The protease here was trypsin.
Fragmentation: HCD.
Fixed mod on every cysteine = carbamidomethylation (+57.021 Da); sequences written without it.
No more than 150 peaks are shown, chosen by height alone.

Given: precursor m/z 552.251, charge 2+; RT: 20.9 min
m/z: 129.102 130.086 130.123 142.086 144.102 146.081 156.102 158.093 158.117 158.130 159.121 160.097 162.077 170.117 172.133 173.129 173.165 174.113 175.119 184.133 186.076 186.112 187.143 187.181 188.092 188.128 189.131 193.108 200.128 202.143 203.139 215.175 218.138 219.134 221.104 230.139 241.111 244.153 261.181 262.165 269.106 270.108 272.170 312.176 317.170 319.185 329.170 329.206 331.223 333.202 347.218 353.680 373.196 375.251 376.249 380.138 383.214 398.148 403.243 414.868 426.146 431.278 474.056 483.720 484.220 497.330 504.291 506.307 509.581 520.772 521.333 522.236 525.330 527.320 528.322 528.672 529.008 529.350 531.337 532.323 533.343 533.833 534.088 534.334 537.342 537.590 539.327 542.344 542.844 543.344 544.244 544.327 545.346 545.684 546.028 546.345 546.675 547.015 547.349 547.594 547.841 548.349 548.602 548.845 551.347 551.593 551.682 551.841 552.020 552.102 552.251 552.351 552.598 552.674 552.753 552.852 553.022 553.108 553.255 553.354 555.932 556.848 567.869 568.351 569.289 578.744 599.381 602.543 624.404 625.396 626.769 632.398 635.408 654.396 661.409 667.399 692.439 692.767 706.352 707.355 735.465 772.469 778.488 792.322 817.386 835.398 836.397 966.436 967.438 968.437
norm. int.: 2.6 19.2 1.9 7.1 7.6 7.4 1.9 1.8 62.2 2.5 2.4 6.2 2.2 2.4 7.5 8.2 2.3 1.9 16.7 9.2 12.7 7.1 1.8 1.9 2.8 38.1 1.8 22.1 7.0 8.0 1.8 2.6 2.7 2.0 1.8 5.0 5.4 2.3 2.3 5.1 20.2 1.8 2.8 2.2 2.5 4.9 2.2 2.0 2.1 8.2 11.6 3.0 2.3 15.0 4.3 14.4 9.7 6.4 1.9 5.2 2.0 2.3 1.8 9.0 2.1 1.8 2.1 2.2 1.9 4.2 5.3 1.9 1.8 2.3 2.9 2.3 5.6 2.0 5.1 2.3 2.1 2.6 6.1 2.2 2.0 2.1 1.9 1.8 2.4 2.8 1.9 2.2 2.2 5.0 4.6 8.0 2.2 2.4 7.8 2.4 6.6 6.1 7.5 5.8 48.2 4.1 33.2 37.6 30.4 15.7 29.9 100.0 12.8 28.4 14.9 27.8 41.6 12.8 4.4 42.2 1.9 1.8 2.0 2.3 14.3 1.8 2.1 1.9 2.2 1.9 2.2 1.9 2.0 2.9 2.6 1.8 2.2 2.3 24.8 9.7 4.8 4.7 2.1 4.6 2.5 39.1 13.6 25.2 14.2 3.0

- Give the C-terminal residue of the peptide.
  Arginine (R).

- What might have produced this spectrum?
  * HMEHWAHR [99%]

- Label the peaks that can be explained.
  158.093: y1-NH3
175.119: y1
241.111: a2
269.106: b2
270.108: b2+i
312.176: y2
353.680: y5²⁺
380.138: b3-H2O
383.214: y3
398.148: b3
483.720: y7²⁺
484.220: y7²⁺+i
552.251: precursor²⁺
569.289: y4
706.352: y5
707.355: y5+i
792.322: b6
817.386: y6-H2O
835.398: y6
836.397: y6+i
966.436: y7
967.438: y7+i
968.437: y7+2i

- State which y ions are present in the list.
  y1, y2, y3, y4, y5, y6 and y7.